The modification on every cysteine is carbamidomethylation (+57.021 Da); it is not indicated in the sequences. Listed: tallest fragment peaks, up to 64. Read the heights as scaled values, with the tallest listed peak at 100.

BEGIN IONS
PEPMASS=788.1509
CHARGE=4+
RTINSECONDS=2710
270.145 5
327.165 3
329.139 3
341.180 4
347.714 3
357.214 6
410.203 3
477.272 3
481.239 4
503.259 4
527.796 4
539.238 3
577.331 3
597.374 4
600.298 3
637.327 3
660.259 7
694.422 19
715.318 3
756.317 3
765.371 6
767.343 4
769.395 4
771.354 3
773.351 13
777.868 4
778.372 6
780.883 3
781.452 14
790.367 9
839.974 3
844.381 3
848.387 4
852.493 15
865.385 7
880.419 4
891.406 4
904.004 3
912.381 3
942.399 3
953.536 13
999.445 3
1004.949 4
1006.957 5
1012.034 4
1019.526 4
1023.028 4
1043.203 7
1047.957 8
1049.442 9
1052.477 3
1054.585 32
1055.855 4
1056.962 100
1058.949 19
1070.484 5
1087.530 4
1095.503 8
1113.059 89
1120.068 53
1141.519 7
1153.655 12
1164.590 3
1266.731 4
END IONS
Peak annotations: 597.374 -> y5+; 694.422 -> y6+; 347.714 -> y6++; 781.452 -> y7+; 852.493 -> y8+; 953.536 -> y9+; 477.272 -> y9++; 1054.585 -> y10+; 527.796 -> y10++; 1153.655 -> y11+; 577.331 -> y11++; 1266.731 -> y12+; 839.974 -> y16++; 904.004 -> y17++; 1023.028 -> y19++; 891.406 -> b10+; 270.145 -> b3-H2O+; 341.180 -> b4-H2O+; 600.298 -> b7-H2O+; 1087.530 -> b12-H2O+
Best hit: VTSASATGESLTSEQQNGLLVTTASPHSLLK with a sodium ion in place of a proton (+21.982 Da) (unlocalised), 0.40

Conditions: Sample species: Arabidopsis thaliana. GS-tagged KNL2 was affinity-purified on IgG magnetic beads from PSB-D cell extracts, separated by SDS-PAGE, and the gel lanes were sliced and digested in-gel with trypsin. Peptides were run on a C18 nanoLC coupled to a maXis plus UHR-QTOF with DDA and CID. Conditions of this sample: extract: IgG bead affinity purification, in-gel tryptic digest. Digestion protease: trypsin. Instrument: maXis.